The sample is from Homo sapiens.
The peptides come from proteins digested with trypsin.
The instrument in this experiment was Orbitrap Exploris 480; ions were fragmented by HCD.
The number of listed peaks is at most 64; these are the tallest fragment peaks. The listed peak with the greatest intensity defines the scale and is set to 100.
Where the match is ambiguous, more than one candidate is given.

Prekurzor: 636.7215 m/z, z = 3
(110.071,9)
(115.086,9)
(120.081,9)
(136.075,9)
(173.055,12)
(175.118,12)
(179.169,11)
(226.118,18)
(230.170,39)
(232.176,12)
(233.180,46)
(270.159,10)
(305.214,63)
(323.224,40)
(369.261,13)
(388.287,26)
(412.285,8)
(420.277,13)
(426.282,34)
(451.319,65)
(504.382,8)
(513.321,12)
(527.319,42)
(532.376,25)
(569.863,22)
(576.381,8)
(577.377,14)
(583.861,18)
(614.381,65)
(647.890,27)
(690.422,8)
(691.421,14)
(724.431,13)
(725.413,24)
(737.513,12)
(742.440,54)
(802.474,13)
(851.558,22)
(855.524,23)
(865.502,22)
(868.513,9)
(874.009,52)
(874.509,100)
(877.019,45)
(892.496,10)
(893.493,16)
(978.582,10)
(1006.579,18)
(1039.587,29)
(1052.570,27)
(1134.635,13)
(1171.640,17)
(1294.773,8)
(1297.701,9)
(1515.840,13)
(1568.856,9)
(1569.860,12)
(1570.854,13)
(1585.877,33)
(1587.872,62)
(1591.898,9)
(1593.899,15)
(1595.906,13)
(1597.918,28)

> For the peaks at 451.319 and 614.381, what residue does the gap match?
The separation is 163.062, consistent with tyrosine (Y) at residue mass 163.063.

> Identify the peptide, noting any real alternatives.
(tmtpro)-K(tmtpro)NW(ox)IQYK(tmtpro), very likely, 90%

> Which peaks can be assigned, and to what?
136.075 imm. Y | 305.214 whole tag | 369.261 b1^2+ | 426.282 b2^2+ | 451.319 y1 | 527.319 b3^2+ | 583.861 b4^2+ | 614.381 y2 | 647.890 b5^2+ | 724.431 y3-H2O | 725.413 y3-NH3 | 737.513 b1 | 742.440 y3 | 851.558 b2 | 855.524 y4 | 1171.640 y6 | 1294.773 b5

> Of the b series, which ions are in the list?
b1, b2, b3, b4 and b5.

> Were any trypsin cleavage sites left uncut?
Uncut after K1; total 1.